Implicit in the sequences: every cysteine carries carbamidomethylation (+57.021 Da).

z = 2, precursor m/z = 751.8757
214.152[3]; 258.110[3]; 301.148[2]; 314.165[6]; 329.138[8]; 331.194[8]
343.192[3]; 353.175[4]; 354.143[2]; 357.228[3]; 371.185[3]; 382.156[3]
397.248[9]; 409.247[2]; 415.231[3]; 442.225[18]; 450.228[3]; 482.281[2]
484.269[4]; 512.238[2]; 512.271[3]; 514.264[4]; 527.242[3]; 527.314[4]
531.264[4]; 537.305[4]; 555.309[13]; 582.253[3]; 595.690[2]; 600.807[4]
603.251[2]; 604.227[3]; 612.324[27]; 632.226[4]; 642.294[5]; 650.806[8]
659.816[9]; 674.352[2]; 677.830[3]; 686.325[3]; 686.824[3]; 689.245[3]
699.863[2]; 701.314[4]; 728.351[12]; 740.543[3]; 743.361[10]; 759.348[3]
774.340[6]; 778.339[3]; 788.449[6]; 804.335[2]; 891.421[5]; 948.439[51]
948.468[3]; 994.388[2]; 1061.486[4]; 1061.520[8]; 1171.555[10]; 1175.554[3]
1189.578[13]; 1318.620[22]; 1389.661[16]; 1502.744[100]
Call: IAEQLGYDTDHIK
Confidence: confident, 99%
Elemental formula: C66H103N17O23
Precursor mass error: -2.9 ppm
Explained intensity: 72%
Bonds covered: 9 of 12
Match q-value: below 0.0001
Observed mass: 1501.737 Da
Ions assigned: 397.248 -> y3 +HIK, 512.271 -> y4 +D, 728.351 -> y6 +DT, 891.421 -> y7 +Y, 948.439 -> y8 +G, 1061.520 -> y9 +L, 531.264 -> y9²⁺, 1189.578 -> y10 +Q, 1318.620 -> y11 +E, 659.816 -> y11²⁺, 1389.661 -> y12 +A, 314.165 -> b3 +IAE, 442.225 -> b4 +Q, 555.309 -> b5 +L, 612.324 -> b6 +G, 1171.555 -> y10-H2O, 650.806 -> y11-H2O²⁺, 686.325 -> y12-H2O²⁺, 686.824 -> y12-NH3²⁺, 537.305 -> b5-H2O, 527.314 -> a5, 743.361 -> prec-NH3²⁺, 1502.744 -> prec

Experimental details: Proteins were cut into peptides with trypsin.